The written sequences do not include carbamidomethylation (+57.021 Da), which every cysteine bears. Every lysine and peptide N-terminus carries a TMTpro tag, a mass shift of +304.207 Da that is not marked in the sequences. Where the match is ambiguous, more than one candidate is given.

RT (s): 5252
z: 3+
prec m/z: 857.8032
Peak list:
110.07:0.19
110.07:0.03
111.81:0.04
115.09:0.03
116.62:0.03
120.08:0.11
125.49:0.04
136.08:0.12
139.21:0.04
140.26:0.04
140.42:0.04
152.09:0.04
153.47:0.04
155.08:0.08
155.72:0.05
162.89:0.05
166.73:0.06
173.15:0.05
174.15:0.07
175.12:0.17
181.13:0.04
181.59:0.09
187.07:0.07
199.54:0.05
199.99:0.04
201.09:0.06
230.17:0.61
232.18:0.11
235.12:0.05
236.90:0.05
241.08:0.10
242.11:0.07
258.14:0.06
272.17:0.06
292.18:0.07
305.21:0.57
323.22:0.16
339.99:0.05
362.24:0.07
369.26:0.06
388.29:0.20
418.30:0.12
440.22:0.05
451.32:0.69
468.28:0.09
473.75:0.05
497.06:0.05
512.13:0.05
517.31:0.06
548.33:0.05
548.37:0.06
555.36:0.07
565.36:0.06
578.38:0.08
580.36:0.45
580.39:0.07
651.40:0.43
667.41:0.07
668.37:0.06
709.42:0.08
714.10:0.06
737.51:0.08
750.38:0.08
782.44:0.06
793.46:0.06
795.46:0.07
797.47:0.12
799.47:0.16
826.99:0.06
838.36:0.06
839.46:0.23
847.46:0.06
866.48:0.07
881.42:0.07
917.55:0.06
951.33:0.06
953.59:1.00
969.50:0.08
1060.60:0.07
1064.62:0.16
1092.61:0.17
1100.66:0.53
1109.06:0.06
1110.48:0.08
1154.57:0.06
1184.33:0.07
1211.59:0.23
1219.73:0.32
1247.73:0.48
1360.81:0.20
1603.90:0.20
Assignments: {"b(3)": 953.59, "y(1)": 451.32, "cleaved tag": 305.21, "b(4)": 1100.66, "b(5)": 1247.73, "y(2)": 580.36, "y(3)": 651.40, "a(5)": 1219.73, "y(5)": 839.46, "y(9)": 1211.59, "b(9)": 1603.90, "b(6)": 1360.81, "Imm-F": 120.08, "b(7) 2+": 709.42, "b(1)": 737.51, "GE internal": 187.07, "AE internal": 201.09, "y(4)": 782.44, "y(8)": 1154.57, "b(1) 2+": 369.26}
Rank 1: KTDFFIGGEEGMAEK
Posterior probability: 99%
Could also be: none
Chemical formula: C97[13C]21H186N20[15N]6O34S
Precursor mass error: +0.2 ppm
Intensity explained: 51%
Protein: Nuclear migration protein nudC (Nudc, O35685)
Residues: 39-53
Taxon: Mus musculus
Observed mass: 2570.388 Da

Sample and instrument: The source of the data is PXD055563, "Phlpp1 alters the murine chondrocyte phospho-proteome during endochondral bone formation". Species sampled: Mus musculus. Enzyme: trypsin. Analysis was carried out on Orbitrap Fusion Lumos.